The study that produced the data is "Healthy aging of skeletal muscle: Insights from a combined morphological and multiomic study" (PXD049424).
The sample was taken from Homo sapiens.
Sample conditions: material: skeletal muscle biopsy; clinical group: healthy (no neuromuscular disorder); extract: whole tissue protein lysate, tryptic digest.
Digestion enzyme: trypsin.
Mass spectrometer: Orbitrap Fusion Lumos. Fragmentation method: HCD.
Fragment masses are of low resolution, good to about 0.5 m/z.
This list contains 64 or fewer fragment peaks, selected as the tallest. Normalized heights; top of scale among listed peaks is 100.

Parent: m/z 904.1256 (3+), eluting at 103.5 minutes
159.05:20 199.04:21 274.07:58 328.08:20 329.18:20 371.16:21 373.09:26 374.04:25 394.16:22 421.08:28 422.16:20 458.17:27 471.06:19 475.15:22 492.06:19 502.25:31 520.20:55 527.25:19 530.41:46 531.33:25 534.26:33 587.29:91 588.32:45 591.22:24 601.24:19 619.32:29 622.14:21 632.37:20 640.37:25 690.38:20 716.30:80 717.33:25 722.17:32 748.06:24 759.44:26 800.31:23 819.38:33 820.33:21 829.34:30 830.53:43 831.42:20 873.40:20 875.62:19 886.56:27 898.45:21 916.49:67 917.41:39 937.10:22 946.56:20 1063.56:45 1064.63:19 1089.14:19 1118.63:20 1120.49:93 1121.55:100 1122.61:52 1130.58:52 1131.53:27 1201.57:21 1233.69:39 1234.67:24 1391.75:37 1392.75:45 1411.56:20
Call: SADFVVEAIGTEVGTLGFSIEGPSQAK at M+1 - good
PTMs: none
Formula: C120H189N29O42
Calculated mass: 2708.3545 Da
Share of listed intensity explained: 50%
From protein: Filamin-C (FLNC, Q14315)
Position in protein: 589-615
Organism: Homo sapiens
Explained peaks:
159.05 20 b2
199.04 21 unassigned
274.07 58 b3
328.08 20 unassigned
329.18 20 y3-NH3
371.16 21 unassigned
373.09 26 unassigned
374.04 25 unassigned
394.16 22 unassigned
421.08 28 b4
422.16 20 unassigned
458.17 27 unassigned
471.06 19 unassigned
475.15 22 unassigned
492.06 19 unassigned
502.25 31 b5-H2O
520.20 55 b5
527.25 19 unassigned
530.41 46 y5
531.33 25 unassigned
534.26 33 unassigned
587.29 91 y6
588.32 45 y6 M+1
591.22 24 unassigned
601.24 19 b6-H2O
619.32 29 b6
622.14 21 unassigned
632.37 20 unassigned
640.37 25 unassigned
690.38 20 unassigned
716.30 80 y7
717.33 25 y7 M+1
722.17 32 unassigned
748.06 24 unassigned
759.44 26 unassigned
800.31 23 unassigned
819.38 33 b8
820.33 21 b8 M+1
829.34 30 y8
830.53 43 unassigned
831.42 20 unassigned
873.40 20 unassigned
875.62 19 unassigned
886.56 27 unassigned
898.45 21 unassigned
916.49 67 y9
917.41 39 y9 M+1
937.10 22 y19-H2O++
946.56 20 unassigned
1063.56 45 y10
1064.63 19 y10 M+1
1089.14 19 unassigned
1118.63 20 unassigned
1120.49 93 y11
1121.55 100 unassigned
1122.61 52 unassigned
1130.58 52 unassigned
1131.53 27 unassigned
1201.57 21 b12-H2O
1233.69 39 y12
1234.67 24 y12 M+1
1391.75 37 y14
1392.75 45 unassigned
1411.56 20 unassigned